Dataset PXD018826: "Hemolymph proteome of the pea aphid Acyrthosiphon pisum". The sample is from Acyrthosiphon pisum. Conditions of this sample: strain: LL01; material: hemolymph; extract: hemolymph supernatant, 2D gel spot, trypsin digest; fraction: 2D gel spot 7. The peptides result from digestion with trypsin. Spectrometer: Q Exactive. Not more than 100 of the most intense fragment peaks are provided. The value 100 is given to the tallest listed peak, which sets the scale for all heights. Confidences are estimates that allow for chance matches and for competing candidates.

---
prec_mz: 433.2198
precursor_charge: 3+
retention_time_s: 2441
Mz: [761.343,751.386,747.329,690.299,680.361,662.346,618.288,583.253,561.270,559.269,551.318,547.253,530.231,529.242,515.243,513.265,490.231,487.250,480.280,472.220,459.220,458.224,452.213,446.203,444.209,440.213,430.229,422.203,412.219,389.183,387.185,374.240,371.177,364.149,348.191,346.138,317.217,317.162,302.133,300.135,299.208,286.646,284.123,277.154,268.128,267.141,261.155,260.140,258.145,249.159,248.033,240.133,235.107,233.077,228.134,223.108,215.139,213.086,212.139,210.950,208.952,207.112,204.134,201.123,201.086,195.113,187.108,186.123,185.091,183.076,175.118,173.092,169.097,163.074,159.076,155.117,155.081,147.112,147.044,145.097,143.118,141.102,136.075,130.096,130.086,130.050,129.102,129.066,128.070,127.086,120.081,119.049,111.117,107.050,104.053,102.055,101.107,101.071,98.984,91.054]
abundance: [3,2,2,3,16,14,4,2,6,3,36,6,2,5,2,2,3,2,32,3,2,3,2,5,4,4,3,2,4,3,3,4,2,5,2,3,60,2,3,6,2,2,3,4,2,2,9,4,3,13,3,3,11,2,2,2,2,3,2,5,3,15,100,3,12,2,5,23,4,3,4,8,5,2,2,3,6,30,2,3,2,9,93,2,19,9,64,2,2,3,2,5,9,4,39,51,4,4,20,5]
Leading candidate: [Carbamidomethyl]-MKETAEAYLGK
Probability: 70%
Other contenders: anything else (30%)
Marked peaks: immonium K 101.107 | immonium E 102.055 | immonium M 104.053 | y1-H2O 129.102 | y1-NH3 130.086 | immonium Y 136.075 | internal TA-CO 145.097 | y1 147.112 | internal TA-H2O 155.081 | internal TA 173.092 | internal AE-H2O 183.076 | y2-H2O 186.123 | y2-NH3 187.108 | internal AE 201.086 | y2 204.134 | internal AY-CO 207.112 | internal AY 235.107 | internal KE-H2O 240.133 | internal YL-CO 249.159 | internal KE 258.145 | internal YL 277.154 | internal ETA-H2O 284.123 | y3-H2O 299.208 | b2-NH3 300.135 | internal ETA 302.133 | b2 317.162 | y3 317.217 | internal EAY-H2O 346.138 | internal AYL 348.191 | internal EAY 364.149 | internal KETA 430.229 | b3 446.203 | y4 480.280 | b4-H2O 529.242 | b4-NH3 530.231 | b4 547.253 | y5 551.318 | b5 618.288 | y6-H2O 662.346 | y6 680.361 | b6 747.329